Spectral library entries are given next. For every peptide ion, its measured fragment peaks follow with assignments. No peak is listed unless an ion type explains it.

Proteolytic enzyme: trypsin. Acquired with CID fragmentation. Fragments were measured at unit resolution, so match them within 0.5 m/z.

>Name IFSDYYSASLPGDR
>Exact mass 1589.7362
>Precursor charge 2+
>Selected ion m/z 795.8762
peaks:
444.24  100 <y4>,
787.80  27 <prec-NH3^2>,
644.49  23 <y6>,
1147.29  23 <b10>,
786.97  23 <prec-H2O^2>,
557.37  20 <y5>,
965.47  15 <y9>,
715.58  9 <y7>,
771.35  8 <b6-H2O>,
947.21  8 <b8>,
645.56  8 <y6 13C>,
558.51  7 <y5 13C>,
1034.36  6 <b9>,
1330.60  6 <y12>,
858.36  5 <b7-H2O>,
876.48  4 <b7>,
1035.43  4 <b9 13C>,
1244.75  3 <b11>,
261.05  3 <b2>,
772.36  2 <b6-H2O 13C>
$$$$
Reliability: 99%